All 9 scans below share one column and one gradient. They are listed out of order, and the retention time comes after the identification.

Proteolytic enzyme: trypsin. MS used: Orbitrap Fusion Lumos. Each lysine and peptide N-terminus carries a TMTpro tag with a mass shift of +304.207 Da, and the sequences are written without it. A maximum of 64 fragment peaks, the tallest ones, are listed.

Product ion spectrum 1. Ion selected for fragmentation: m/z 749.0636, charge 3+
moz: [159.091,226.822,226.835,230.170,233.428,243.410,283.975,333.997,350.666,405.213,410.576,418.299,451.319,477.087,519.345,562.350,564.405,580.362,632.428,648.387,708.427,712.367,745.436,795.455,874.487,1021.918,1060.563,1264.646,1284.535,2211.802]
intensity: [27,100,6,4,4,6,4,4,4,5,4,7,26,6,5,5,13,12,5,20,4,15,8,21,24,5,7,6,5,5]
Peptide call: LTQ[Deamidated]PEWFGWSQEK (high, 99%)
Labelled peaks:
ion	m/z
immonium W	159.091
b1	418.299
y1	451.319
b2	519.345
y2-H2O	562.350
y2	580.362
b3	648.387
y3	708.427
b4	745.436
y4	795.455
b5	874.487
b6	1060.563
b8	1264.646
RT: 85.2 min

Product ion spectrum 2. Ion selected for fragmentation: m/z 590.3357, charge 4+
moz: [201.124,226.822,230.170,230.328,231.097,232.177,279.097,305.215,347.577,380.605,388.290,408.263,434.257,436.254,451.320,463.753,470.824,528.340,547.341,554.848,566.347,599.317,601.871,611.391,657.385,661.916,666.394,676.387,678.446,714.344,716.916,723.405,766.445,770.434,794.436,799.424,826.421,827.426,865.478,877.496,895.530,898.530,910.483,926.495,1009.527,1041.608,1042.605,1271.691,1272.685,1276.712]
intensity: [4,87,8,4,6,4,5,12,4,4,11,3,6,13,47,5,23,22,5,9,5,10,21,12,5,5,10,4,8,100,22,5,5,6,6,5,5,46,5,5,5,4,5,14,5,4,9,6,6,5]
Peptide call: MYDIVTEFN[Deamidated]GKK (high, 99%)
Labelled peaks:
ion	m/z
int(VT)	201.124
int(TE)	231.097
int(YD)	279.097
tag ion	305.215
a1	408.263
b1	436.254
y1	451.320
y3^2	470.824
y4^2	528.340
b2	599.317
y5^2	601.871
y6-H2O^2	657.385
y6^2	666.394
b3	714.344
y7^2	716.916
y8^2	766.445
b4	827.426
b5	926.495
b6-H2O	1009.527
RT: 82.3 min

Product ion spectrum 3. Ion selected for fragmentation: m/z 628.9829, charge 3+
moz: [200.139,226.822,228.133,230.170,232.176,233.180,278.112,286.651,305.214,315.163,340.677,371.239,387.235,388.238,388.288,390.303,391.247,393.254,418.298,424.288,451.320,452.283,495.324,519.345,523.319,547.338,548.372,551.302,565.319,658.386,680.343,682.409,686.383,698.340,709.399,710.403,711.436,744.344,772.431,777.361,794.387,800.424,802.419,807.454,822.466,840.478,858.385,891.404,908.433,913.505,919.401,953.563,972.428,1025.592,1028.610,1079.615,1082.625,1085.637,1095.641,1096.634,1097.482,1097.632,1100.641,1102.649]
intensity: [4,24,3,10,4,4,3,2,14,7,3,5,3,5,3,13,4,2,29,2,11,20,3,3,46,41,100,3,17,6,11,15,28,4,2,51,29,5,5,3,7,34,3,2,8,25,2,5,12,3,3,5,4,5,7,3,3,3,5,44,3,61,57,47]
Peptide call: FAYNINNN[Deamidated]GHM[Oxidation]LR (fairly high, 95%)
Labelled peaks:
ion	m/z
y4^2	286.651
tag ion	305.214
y5^2	315.163
y3-CH4SO	371.239
a1	424.288
b1	452.283
a2	495.324
b2	523.319
y5-CH4SO	565.319
a3	658.386
y6-CH4SO	680.343
b3	686.383
y6	744.344
a4	772.431
y7-CH4SO	794.387
b4	800.424
y7	858.385
y8-CH4SO	908.433
b5	913.505
y8	972.428
RT: 55.3 min

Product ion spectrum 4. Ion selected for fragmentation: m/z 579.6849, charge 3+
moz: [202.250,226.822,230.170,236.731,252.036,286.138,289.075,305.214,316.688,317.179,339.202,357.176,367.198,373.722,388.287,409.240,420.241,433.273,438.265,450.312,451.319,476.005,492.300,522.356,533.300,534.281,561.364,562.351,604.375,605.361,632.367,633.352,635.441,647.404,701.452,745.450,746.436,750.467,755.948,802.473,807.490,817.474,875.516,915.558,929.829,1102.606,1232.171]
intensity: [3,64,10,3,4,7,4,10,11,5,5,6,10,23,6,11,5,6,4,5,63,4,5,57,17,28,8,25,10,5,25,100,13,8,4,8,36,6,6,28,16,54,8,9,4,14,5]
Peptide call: N[Deamidated]NVLALGDLAK (fairly high, 95%); else NN[Deamidated]VLALGDLAK (very low, 5%)
Labelled peaks (first sequence):
ion	m/z
int(LGD)	286.138
tag ion	305.214
int(ALGD)	357.176
b1	420.241
y1	451.319
y2	522.356
b2	534.281
a3	605.361
b3	633.352
y3	635.441
b4	746.436
y4	750.467
y5	807.490
b5	817.474
b8	1102.606
RT: 80.3 min

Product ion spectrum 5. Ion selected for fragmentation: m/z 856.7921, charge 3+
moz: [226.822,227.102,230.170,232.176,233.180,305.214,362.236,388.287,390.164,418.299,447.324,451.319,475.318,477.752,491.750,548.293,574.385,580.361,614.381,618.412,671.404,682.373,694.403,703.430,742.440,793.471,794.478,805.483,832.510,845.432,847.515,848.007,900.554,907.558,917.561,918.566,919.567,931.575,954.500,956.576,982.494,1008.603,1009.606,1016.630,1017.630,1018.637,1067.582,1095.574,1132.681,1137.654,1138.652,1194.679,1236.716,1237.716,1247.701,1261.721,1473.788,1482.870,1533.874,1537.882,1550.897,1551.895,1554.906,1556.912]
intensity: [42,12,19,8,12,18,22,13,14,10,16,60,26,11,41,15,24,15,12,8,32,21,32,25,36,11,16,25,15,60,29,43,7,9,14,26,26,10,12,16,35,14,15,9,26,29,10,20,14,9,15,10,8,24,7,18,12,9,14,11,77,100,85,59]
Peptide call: TEFYHLPEYQTLAGYK (high, 99%)
Labelled peaks:
ion	m/z
tag ion	305.214
int(PEY)	390.164
y1	451.319
b5^2	491.750
b6^2	548.293
y2	614.381
y3	671.404
b3	682.373
y4	742.440
b4	845.432
a5	954.500
y6	956.576
b5	982.494
a6	1067.582
b6	1095.574
y8	1247.701
y10	1473.788
RT: 77.0 min

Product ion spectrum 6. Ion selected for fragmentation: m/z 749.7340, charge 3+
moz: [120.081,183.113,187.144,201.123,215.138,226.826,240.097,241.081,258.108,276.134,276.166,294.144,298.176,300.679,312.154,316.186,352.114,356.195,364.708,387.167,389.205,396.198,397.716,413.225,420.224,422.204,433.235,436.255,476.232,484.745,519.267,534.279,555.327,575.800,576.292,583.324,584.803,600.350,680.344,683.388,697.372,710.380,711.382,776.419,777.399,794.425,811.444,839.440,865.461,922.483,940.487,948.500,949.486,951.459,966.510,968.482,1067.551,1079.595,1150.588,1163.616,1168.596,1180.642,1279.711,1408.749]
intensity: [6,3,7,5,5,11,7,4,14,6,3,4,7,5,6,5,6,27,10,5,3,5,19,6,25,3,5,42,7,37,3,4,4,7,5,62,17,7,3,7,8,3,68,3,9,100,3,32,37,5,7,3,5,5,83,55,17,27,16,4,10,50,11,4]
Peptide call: MFQQEVTITAPNGLHTR (high, 99%)
Labelled peaks:
ion	m/z
immonium F	120.081
int(VT-H2O)	183.113
int(TI-CO)	187.144
int(VT)	201.123
int(TI)	215.138
int(QE-H2O)	240.097
int(QE)	258.108
int(FQ)	276.134
y2	276.166
int(TIT-H2O)	298.176
int(TIT)	316.186
y7-NH3^2	389.205
y3-NH3	396.198
y7^2	397.716
y3	413.225
y8^2	433.235
b1	436.255
int(PNGLH)	519.267
a2	555.327
b2	583.324
y6-NH3	680.344
a3	683.388
y6	697.372
b3	711.382
y7-H2O	776.419
y7-NH3	777.399
y7	794.425
a4	811.444
b4	839.440
y8	865.461
a5	940.487
y9-H2O	948.500
y9-NH3	949.486
b5-NH3	951.459
y9	966.510
b5	968.482
b6	1067.551
y10	1079.595
b7-H2O	1150.588
y11-NH3	1163.616
b7	1168.596
y11	1180.642
y12	1279.711
y13	1408.749
RT: 66.8 min

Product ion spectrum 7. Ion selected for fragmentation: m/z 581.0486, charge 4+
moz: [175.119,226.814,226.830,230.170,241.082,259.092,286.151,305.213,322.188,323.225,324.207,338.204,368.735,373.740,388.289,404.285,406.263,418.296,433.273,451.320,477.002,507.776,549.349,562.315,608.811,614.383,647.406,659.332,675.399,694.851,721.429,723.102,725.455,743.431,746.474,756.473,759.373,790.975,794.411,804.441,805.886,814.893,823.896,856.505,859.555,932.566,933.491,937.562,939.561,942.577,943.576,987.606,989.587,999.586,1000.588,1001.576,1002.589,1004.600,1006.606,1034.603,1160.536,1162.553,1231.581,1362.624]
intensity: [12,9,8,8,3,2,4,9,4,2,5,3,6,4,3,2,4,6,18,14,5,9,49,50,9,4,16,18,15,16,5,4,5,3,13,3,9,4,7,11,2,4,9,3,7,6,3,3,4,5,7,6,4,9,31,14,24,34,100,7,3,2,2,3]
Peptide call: QQ[Deamidated]IEEATSDYDREK (fairly high, 95%)
Labelled peaks:
ion	m/z
tag ion	305.213
y3^2	368.735
b1	433.273
y1	451.320
y5^2	507.776
b2	562.315
y7^2	608.811
a3	647.406
y8^2	659.332
b3	675.399
y9^2	694.851
y10^2	759.373
b4	804.441
y11-H2O^2	814.893
y11^2	823.896
b5	933.491
RT: 53.2 min

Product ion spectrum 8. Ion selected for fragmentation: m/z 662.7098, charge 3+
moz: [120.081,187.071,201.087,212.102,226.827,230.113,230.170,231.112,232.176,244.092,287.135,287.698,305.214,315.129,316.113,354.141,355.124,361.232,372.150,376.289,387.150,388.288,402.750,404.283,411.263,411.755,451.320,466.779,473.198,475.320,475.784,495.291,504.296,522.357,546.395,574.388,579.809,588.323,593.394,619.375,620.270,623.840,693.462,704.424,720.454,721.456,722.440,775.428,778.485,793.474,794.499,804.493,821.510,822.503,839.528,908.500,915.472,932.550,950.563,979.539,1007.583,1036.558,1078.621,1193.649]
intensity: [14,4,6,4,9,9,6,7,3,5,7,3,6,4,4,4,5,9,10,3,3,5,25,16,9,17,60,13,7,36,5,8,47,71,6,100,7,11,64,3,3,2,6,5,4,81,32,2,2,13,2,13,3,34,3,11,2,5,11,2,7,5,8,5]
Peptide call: VAVFTQGAN[Deamidated]AEAAK (high, 99%)
Labelled peaks:
ion	m/z
immonium F	120.081
int(AN[Deamidated])	187.071
int(AE)	201.087
int(TQ-H2O)	212.102
int(TQ)	230.113
int(GAN[Deamidated])	244.092
int(TQG)	287.135
tag ion	305.214
int(GAN[Deamidated]A)	315.129
int(N[Deamidated]AE)	316.113
int(QGAN[Deamidated])	372.150
a1	376.289
int(AN[Deamidated]AE)	387.150
b1	404.283
y1	451.320
b2	475.320
y2	522.357
a3	546.395
b3	574.388
y3	593.394
a4	693.462
y4-H2O	704.424
b4	721.456
y4	722.440
y5	793.474
b5-H2O	804.493
b5	822.503
y6	908.500
b6-H2O	932.550
b6	950.563
y7	979.539
b7	1007.583
y8	1036.558
b8	1078.621
b9	1193.649
RT: 66.1 min

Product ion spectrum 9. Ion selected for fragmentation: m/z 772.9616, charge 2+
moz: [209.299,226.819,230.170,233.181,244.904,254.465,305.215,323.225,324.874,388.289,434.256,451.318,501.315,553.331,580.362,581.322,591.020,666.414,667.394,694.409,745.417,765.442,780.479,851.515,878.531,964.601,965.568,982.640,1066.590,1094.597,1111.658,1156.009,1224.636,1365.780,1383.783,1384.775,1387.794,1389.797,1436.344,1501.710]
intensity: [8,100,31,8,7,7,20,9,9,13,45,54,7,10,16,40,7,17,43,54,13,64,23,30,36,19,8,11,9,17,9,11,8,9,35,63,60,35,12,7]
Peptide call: EFLALSEK (high, 99%)
Labelled peaks:
ion	m/z
tag ion	305.215
b1	434.256
y1	451.318
a2	553.331
y2	580.362
b2	581.322
a3	666.414
y3	667.394
b3	694.409
b4	765.442
y4	780.479
y5	851.515
b5	878.531
y6	964.601
b6	965.568
b7	1094.597
y7	1111.658
RT: 75.0 min